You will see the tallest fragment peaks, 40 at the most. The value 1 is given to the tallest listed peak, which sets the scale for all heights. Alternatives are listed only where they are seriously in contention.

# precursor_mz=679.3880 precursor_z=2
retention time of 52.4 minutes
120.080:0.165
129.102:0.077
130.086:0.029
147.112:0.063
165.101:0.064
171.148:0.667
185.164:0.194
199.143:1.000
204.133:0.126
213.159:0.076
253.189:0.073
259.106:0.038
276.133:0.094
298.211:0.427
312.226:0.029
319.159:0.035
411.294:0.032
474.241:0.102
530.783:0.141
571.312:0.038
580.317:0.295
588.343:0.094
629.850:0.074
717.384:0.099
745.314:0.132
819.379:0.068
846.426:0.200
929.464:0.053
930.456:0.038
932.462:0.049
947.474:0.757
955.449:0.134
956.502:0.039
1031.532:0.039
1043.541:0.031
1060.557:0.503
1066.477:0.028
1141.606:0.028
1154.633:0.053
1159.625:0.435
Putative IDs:
#1 VVVITEELRN[+0.9840]GK	almost certain
Elemental formula: C59H104N16O20
Share of listed intensity explained: 86%
Bond coverage: 10 of 11
Observed mass: 1356.761 Da
Ion assignments: 129.102 y1-H2O, 130.086 y1-NH3, 147.112 y1, 171.148 a2, 185.164 int VI-CO, 199.143 b2, 204.133 y2, 213.159 int VI, 298.211 b3, 312.226 int VVI, 319.159 y3, 411.294 b4, 474.241 y8²⁺, 530.783 y9²⁺, 571.312 y5-NH3, 580.317 y10²⁺, 588.343 y5, 629.850 y11²⁺, 717.384 y6, 846.426 y7, 929.464 y8-H2O, 930.456 y8-NH3, 947.474 y8, 1060.557 y9, 1141.606 y10-H2O, 1154.633 b10, 1159.625 y10

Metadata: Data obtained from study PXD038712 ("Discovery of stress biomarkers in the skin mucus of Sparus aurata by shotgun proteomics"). This one is from Sparus aurata. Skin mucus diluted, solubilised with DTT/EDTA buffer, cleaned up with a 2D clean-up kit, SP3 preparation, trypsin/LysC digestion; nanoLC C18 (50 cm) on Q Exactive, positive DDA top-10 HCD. Sample conditions: material: skin mucus; treatment: hypoxia. Enzyme: trypsin. The spectra were recorded on Q Exactive.